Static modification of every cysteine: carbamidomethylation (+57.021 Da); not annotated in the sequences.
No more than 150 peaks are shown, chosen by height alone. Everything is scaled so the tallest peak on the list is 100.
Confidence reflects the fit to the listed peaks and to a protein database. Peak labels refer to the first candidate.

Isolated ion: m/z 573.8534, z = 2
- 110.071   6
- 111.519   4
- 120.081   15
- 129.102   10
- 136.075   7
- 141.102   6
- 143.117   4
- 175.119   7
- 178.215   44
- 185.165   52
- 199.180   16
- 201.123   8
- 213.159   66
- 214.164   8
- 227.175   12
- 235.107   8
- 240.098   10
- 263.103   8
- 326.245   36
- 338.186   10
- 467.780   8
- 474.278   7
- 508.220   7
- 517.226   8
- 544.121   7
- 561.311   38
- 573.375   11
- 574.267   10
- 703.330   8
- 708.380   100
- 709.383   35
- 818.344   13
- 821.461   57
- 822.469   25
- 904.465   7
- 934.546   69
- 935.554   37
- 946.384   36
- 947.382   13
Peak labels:
ion	m/z
y1 +R	175.12
y3 +GK[GG]	474.28
y4 +S	561.31
y5 +F	708.38
y6 +L	821.46
y7 +L	934.55
y7^2	467.78
b2 +LV	213.16
b3 +L	326.25
a2	185.17
int LL-CO	199.18
int LL	227.18
int FS	235.11
F immonium	120.08
b2 13C	214.16
y5 13C	709.38
y6 13C	822.47
y7 13C	935.55
Possible peptides:
1. LVLLFSGK[GG]R: 99%
Modifications: a diglycine remnant of ubiquitin on K8 | Precursor mass error: +0.1 ppm | Share of listed intensity explained: 71% | Organism: Homo sapiens

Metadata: The sample originates from Homo sapiens. Experimental condition: strain: HEK293T; material: cells; genotype: mysterin ATPase mutant (K2426A/K2775A) overexpression; extract: K-ε-GG ubiquitin remnant peptide enrichment. The protease used was trypsin. Peptides were fragmented with HCD and the spectra were recorded on Orbitrap Fusion Lumos.